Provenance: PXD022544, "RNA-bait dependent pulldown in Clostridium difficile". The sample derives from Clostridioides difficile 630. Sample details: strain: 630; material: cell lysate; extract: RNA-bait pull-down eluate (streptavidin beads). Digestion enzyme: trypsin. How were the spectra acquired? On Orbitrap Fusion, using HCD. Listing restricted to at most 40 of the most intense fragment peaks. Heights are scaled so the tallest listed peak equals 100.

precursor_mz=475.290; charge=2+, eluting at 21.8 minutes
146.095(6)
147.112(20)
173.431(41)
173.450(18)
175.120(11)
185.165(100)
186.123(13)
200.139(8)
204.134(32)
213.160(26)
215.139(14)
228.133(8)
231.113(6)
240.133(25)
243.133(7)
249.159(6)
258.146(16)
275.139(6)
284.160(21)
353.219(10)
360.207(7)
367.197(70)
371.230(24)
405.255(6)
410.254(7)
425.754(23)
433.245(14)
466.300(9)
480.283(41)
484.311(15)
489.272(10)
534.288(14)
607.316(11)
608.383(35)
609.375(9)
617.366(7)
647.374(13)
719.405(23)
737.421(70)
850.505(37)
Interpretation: VLEKLYGK
Confidence in the match: 99%
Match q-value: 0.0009 | Taxon: Clostridioides difficile | Neutral mass: 948.565 Da | Residues the ladder does not order: none
Assignments:
185.165: a2
737.421: y6
367.197: y3
480.283: y4
850.505: y7
608.383: y5
204.134: y2
213.160: b2
240.133: internal EK-H2O
371.230: internal LEK
719.405: y6-H2O
425.754: y7²⁺
147.112: y1
258.146: internal EK
484.311: internal LEKL
215.139: internal LE-CO
186.123: y2-H2O
353.219: internal LEK-H2O
243.133: internal LE
360.207: y6-H2O²⁺